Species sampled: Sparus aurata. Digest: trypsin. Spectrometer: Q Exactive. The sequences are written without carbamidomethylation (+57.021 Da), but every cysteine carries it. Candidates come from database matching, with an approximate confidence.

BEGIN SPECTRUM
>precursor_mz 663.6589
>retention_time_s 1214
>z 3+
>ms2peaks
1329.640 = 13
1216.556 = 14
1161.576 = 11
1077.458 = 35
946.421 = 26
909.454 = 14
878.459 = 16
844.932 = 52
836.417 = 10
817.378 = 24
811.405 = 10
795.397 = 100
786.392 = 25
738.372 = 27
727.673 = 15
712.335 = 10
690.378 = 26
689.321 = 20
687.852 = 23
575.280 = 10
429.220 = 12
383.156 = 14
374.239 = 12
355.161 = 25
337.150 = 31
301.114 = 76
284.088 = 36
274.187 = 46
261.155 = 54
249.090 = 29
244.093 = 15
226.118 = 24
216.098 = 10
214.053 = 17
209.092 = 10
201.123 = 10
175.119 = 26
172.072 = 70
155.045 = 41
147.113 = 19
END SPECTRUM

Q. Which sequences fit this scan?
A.
#1 GNEVNTGRPADSTGSTAINK: almost certain

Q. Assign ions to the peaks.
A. 795.40 [y16++] | 301.11 [b3] | 172.07 [b2] | 261.16 [y2] | 844.93 [y17++] | 155.05 [b2-NH3] | 284.09 [b3-NH3] | 738.37 [y15++] | 690.38 [y7] | 786.39 [y16-H2O++] | 687.85 [y14++] | 147.11 [y1] | 878.46 [y9] | 244.09 [internal NE] | 909.45 [y18++] | 383.16 [b4-NH3] | 429.22 [internal NTGR] | 374.24 [y3] | 1161.58 [y12] | 836.42 [y17-NH3++] | 216.10 [internal NT]
Likely interfering peptide: TMM(ox)EQNGEDVR (2+, m/z 663.28): 175.12 [y1] | 274.19 [y2] | 575.28 [y5] | 689.32 [y6] | 817.38 [y7] | 946.42 [y8]